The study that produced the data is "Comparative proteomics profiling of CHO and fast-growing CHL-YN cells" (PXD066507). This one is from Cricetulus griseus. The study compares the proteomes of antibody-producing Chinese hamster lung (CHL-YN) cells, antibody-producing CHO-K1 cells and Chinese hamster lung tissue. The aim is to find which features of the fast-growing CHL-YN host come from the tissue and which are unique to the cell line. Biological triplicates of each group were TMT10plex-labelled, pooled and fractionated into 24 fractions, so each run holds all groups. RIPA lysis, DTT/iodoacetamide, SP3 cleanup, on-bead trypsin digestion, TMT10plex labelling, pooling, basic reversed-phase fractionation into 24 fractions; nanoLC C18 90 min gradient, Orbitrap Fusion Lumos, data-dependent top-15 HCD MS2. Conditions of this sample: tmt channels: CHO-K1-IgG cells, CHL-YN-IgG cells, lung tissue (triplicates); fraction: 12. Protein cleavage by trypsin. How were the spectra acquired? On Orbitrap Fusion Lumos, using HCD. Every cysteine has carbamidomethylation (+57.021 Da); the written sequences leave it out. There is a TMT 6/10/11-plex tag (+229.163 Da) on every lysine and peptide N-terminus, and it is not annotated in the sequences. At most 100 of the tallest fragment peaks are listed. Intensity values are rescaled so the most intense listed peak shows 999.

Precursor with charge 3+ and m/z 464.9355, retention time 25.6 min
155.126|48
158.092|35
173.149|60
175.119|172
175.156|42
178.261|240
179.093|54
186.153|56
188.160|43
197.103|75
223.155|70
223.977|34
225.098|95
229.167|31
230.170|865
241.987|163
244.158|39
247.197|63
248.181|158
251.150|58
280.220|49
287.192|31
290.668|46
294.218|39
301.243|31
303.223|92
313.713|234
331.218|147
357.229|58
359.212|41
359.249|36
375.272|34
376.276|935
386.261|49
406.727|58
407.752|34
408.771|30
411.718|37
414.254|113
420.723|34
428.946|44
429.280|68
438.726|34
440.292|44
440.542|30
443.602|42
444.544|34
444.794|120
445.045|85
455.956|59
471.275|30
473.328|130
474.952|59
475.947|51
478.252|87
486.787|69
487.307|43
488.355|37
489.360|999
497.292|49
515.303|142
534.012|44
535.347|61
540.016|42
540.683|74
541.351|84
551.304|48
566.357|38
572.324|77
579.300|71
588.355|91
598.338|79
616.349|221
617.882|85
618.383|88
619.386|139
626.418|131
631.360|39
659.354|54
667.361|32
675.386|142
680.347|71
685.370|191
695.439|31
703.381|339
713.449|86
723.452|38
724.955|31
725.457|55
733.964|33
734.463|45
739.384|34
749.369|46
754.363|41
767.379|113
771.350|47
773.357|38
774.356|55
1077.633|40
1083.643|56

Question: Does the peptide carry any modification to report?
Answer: Yes, the peptide carries oxidation on M2.

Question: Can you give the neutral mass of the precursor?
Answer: Subtract 1.00728 from the m/z and multiply the result by 3: 1391.785 Da.

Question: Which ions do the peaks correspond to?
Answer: 376.28 y1 +K | 489.36 y2 +L | 626.42 y3 +H | 313.71 y3++ | 713.45 y4 +S | 357.23 y4++ | 407.75 y5++ +T | 331.22 b1 +T | 478.25 b2 +M(+15.99) | 579.30 b3 +T | 680.35 b4 +T | 767.38 b5 +S | 359.25 y1-NH3 | 695.44 y4-H2O | 414.25 b2-CH4SO | 515.30 b3-CH4SO | 616.35 b4-CH4SO | 703.38 b5-CH4SO | 749.37 b5-H2O | 303.22 a1 | 551.30 a3 | 739.38 a5 | 443.60 p-CH4SO+++ | 230.17 cleaved tag

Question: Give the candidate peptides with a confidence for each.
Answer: TM(+15.99)TTSHLK
Conf.: very strong
Other possibilities: none in contention

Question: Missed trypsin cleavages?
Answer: No.

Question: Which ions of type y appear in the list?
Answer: y1, y2, y3, y4 and y5.

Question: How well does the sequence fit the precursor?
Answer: The mass error is -0.1 ppm, as the calculated m/z is 464.9356.